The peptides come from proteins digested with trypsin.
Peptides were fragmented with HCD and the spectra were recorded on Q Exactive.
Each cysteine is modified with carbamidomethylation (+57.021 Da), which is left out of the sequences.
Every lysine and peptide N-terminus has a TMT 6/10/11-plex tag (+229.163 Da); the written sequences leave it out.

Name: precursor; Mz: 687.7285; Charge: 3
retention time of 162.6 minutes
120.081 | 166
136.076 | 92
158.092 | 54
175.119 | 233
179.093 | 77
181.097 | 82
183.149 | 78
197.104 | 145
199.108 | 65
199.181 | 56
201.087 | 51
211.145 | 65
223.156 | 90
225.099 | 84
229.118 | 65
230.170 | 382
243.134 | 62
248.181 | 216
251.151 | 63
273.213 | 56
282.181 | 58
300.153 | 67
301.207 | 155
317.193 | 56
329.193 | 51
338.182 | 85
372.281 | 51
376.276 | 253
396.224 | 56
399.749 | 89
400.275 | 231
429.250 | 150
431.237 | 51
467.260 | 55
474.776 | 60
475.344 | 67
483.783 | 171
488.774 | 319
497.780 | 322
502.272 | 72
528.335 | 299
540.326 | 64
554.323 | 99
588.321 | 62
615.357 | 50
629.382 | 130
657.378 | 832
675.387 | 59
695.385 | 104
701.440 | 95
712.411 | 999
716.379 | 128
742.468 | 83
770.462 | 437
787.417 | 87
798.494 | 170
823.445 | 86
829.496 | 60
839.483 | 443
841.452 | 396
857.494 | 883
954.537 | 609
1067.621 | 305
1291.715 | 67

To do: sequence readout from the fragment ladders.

Precursor m/z = 687.7285, charge = 3+, neutral mass = 2060.164 Da.

y series (read from the C-terminus; start 19.018, water plus a proton):
y1 175.119: +156.101 = R
y3 317.193: +142.074 = perhaps A + A
y4 431.237: +114.044 = N
y5 502.272: +71.035 = A
y6 615.357: +113.085 = L/I
y7 712.411: +97.054 = P
y8 841.452: +129.041 = E
y9 954.537: +113.085 = L/I
y10 1067.621: +113.084 = L/I
y12 1291.715: +224.094 = a mass that would fit H + S
Going from the last y ion to the whole peptide (MH+): 769.46 = a gap, left open

Series: b; read from: N-terminus; start: a proton (1.007):
b1 301.207: +300.200 = A with the terminal +229.16
b2 400.275: +99.068 = V
b3 528.335: +128.060 = Q
b4 657.378: +129.043 = E
b5 770.462: +113.084 = L/I
b6 857.494: +87.032 = S

Given the precursor mass, the b ion at 857.494 and the y ion at 1067.621 break bonds that are 137.06 apart: H

So far the sequence reads AVQELSHLLEPLAN[gap 142.074]R, with masses in place of the unread parts. L = Leu or Ile.

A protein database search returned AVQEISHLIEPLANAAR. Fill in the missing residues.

The gap of 142.074 is AA, calculated 142.074.
Total: 2060.158 Da calculated, 2060.164 Da from the precursor.

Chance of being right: 0.99
Labelled peaks: y1-NH3 (158.092) | y1 (175.119) | internal PL-CO (183.149) | internal SH-CO (197.104) | internal PL (211.145) | internal HL-CO (223.156) | internal SH (225.099) | whole tag (230.170) | internal EI (243.134) | internal HL (251.151) | a1 (273.213) | internal PLA (282.181) | b1 (301.207) | y3 (317.193) | internal ISH (338.182) | a2 (372.281) | internal PLAN (396.224) | b2 (400.275) | y4 (431.237) | internal PLANA (467.260) | b7-H2O++ (488.774) | b7++ (497.780) | y5 (502.272) | b3 (528.335) | b8++ (554.323) | y6 (615.357) | a4 (629.382) | b4 (657.378) | b10++ (675.387) | y7-NH3 (695.385) | y7 (712.411) | a5 (742.468) | b5 (770.462) | y8-H2O (823.445) | a6 (829.496) | b6-H2O (839.483) | y8 (841.452) | b6 (857.494) | y9 (954.537) | y10 (1067.621) | y12 (1291.715)